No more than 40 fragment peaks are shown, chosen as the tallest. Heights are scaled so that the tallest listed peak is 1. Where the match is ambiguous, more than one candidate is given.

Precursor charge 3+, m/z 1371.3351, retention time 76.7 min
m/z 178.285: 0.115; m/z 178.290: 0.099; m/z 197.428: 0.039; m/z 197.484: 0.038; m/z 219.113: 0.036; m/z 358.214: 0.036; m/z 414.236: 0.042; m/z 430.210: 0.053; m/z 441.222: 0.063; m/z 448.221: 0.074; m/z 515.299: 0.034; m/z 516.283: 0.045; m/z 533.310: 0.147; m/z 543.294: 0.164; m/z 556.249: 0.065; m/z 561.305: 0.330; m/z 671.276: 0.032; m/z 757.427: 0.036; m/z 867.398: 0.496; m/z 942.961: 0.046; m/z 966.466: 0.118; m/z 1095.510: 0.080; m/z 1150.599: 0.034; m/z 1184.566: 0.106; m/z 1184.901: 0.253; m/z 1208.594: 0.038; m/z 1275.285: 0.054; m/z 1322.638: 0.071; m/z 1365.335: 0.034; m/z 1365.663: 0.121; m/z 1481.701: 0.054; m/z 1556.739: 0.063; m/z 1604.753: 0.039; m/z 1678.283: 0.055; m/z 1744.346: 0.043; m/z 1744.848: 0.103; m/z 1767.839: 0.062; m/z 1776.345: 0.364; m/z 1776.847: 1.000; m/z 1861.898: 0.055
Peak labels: 219.113 b2 | 430.210 b5-H2O | 441.222 y3 | 448.221 b5 | 533.310 a6 | 543.294 b6-H2O | 556.249 y4 | 561.305 b6 | 671.276 y5 | 757.427 b8 | 867.398 y7 | 942.961 y16^2 | 966.466 y8 | 1095.510 y9 | 1150.599 b11 | 1208.594 y10 | 1322.638 y11 | 1365.335 parent-H2O^3 | 1365.663 parent-H2O^3 M+1 | 1481.701 y25^2 | 1556.739 y13 | 1604.753 y27^2 | 1678.283 y28^2 | 1744.346 y30-CH4SO^2 | 1744.848 y30-CH4SO^2 M+1 | 1767.839 y30-NH3^2 | 1776.345 y30^2 | 1776.847 y30^2 M+1
Interpretation: AFATGLPVFM(ox)VNTNTW(diox)QTSLSLQSFNLEVPVDDHER
Probability: 0.35
Precursor neutral mass: 4110.983 Da

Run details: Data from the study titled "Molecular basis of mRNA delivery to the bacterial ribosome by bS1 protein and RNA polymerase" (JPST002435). This sample is of Escherichia coli origin. Whole-cell cross-linking of E. coli, RpoB pull-down, digestion, peptide size-exclusion chromatography fractionation; LC-MS/MS on Orbitrap Fusion Lumos. Experimental condition: fraction: peptide SEC fraction 5. The digestion used trypsin. Acquisition details: instrument Orbitrap Fusion Lumos, fragmentation HCD.